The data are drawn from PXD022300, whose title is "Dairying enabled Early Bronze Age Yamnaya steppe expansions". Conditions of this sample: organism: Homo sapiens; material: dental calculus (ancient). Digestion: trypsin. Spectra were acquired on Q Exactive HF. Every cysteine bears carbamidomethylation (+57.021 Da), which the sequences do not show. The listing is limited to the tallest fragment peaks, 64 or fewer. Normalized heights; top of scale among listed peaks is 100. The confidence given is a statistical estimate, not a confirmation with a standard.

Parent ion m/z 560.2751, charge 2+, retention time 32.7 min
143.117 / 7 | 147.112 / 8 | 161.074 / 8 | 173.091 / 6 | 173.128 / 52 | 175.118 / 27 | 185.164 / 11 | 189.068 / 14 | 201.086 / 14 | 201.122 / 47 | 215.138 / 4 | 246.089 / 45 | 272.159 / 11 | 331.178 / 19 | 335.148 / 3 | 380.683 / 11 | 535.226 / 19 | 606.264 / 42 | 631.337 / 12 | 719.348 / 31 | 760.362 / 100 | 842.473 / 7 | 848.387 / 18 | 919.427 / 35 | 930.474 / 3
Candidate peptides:
1. SLAELAAECR	99%
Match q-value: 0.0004
Precursor neutral mass: 1118.536 Da
Explained peaks: 173.128: a2 | 201.122: b2 | 606.264: y5 | 919.427: y8 | 719.348: y6 | 175.118: y1 | 535.226: y4 | 848.387: y7 | 201.086: int(AE) | 272.159: b3 | 173.091: int(AE-CO) | 335.148: y2